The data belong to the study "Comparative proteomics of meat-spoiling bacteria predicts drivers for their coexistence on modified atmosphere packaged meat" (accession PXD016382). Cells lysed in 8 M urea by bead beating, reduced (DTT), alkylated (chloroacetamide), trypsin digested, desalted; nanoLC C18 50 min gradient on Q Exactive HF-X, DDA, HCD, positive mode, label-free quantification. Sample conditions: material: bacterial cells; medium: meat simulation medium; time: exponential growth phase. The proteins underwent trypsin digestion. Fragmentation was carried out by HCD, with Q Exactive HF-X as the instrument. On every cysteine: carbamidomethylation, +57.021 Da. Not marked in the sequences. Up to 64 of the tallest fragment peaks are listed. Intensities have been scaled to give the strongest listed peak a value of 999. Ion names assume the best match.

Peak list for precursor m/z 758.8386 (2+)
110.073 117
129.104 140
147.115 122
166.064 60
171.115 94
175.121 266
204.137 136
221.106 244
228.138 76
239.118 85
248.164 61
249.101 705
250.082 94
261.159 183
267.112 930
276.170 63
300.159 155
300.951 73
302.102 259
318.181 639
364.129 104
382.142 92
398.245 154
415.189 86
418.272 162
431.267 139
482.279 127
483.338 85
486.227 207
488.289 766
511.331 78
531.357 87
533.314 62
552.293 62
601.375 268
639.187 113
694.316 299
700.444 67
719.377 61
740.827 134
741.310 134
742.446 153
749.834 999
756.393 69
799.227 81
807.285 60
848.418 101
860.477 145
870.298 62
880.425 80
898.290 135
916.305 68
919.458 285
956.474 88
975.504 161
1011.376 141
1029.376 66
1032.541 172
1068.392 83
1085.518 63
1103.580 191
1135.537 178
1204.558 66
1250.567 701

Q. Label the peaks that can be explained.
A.
- 147.115: y1 +K
- 204.137: y2 +G
- 261.159: y3 +G
- 318.181: y4 +G
- 431.267: y5 +L
- 488.289: y6 +G
- 601.375: y7 +I
- 700.444: y8 +V
- 860.477: y9 +C
- 975.504: y10 +D
- 1135.537: y11 +C
- 1250.567: y12 +N(+0.98)
- 694.316: y13++ +H
- 267.112: b2 +EH
- 382.142: b3 +N(+0.98)
- 916.305: b7
- 129.104: y1-H2O
- 249.101: b2-H2O
- 364.129: b3-H2O
- 639.187: b5-H2O
- 799.227: b6-H2O
- 898.290: b7-H2O
- 1011.376: b8-H2O
- 1068.392: b9-H2O
- 239.118: a2
- 749.834: prec-H2O++
- 171.115: int. IG
- 228.138: int. GLG
- 110.073: imm H

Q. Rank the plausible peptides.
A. EHN(+0.98)CDCVIGLGGGK (0.99)